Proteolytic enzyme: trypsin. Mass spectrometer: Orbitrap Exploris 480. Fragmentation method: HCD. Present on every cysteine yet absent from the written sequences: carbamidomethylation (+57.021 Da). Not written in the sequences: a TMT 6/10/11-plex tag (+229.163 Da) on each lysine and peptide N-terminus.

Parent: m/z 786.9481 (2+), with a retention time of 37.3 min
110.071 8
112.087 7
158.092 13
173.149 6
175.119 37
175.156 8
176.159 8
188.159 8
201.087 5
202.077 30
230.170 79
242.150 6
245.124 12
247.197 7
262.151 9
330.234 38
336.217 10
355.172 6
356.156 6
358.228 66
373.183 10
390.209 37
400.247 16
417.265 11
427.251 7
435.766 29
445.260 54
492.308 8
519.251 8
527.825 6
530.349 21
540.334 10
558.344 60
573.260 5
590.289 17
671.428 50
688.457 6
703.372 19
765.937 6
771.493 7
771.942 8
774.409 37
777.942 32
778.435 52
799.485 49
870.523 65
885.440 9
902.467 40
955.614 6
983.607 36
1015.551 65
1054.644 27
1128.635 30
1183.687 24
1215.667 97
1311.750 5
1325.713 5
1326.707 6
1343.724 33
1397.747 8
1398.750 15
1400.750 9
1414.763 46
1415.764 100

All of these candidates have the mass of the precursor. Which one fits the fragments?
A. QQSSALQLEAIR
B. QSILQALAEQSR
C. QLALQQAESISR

B. Matched b and y ion counts: 3 for A, 21 for B and 5 for C.

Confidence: high, 99%
Annotated peaks: immonium R-NH3 (112.087); y1-NH3 (158.092); y1 (175.119); internal AE (201.087); intact tag (230.170); internal LQ (242.150); y2-NH3 (245.124); y2 (262.151); a1 (330.234); b1 (358.228); y3-NH3 (373.183); y3 (390.209); a2 (417.265); b2-H2O (427.251); b2 (445.260); y4 (519.251); a3 (530.349); b3-H2O (540.334); b3 (558.344); y5-NH3 (573.260); y5 (590.289); b4 (671.428); y6 (703.372); a5 (771.493); y7 (774.409); precursor-H2O²⁺ (777.942); precursor-NH3²⁺ (778.435); b5 (799.485); b6 (870.523); y8-NH3 (885.440); y8 (902.467); a7 (955.614); b7 (983.607); y9 (1015.551); b8 (1054.644); y10 (1128.635); b9 (1183.687); y11 (1215.667); b10 (1311.750)